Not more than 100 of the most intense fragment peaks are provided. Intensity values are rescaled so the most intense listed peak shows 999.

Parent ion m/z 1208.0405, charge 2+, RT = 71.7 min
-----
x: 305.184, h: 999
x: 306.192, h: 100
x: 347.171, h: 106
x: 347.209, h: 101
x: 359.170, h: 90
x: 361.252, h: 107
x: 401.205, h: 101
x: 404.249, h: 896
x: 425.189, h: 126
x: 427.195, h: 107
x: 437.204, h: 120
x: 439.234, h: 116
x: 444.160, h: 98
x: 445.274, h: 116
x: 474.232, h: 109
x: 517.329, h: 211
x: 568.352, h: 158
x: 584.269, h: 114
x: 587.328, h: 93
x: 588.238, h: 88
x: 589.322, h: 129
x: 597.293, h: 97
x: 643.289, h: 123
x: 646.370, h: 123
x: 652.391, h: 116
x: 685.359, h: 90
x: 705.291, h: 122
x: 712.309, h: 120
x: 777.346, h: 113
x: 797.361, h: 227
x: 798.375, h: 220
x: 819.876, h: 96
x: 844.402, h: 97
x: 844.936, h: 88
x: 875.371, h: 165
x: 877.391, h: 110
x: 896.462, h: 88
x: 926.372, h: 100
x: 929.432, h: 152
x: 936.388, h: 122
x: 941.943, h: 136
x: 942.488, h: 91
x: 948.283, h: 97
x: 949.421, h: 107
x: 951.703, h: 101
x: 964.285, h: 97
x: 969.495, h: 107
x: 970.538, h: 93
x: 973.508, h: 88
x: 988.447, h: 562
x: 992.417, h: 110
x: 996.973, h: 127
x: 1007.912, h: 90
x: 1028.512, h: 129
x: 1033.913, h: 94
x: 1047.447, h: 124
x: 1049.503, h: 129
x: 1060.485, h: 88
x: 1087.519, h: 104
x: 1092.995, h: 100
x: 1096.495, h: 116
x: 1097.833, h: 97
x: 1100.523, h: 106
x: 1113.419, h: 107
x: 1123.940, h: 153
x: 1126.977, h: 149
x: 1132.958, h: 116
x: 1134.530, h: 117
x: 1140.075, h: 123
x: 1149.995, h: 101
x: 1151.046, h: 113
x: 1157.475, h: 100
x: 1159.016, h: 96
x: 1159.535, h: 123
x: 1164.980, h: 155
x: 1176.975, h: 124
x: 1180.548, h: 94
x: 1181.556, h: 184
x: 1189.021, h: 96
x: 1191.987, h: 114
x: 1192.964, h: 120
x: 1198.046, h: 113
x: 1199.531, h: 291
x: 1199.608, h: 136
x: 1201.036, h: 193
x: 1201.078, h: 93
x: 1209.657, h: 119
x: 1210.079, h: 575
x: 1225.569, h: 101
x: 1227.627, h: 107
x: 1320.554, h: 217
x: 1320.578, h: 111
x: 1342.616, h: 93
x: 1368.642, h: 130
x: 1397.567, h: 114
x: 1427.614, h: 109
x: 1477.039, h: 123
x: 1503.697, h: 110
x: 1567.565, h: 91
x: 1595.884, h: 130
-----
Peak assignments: 305.184: y3, 404.249: y4, 988.447: b8, 1199.531: p-NH3^2, 797.361: y7, 517.329: y5, 875.371: b7, 646.370: y6, 712.309: b6, 1503.697: b13, 1427.614: y13, 1092.995: y19^2, 444.160: b4-H2O
Possible peptides: {"TEGC[+71.0371]HIYLSEDALDC[+47.9847]EIVSAK": "probable"}
Modified residues: propionamide on C4 and trioxidation on C15; Formula: C100H159N25O40S2; Theoretical neutral mass: 2414.0618 Da; Mass error: +1.9 ppm; Bonds covered: 10 of 20; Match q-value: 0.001; Organism: Homo sapiens; Neutral mass: 2414.066 Da; Order taken from the database: T1-E2, G3-I6, S9-L13, S19-K21

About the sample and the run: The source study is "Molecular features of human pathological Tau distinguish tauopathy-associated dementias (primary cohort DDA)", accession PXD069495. The analysed material came from Homo sapiens. The sample: material: cerebral cortex; clinical group: chronic traumatic encephalopathy; extract: sarkosyl-insoluble fraction. The protein sample was treated with trypsin for digestion. Instrument | timsTOF Pro.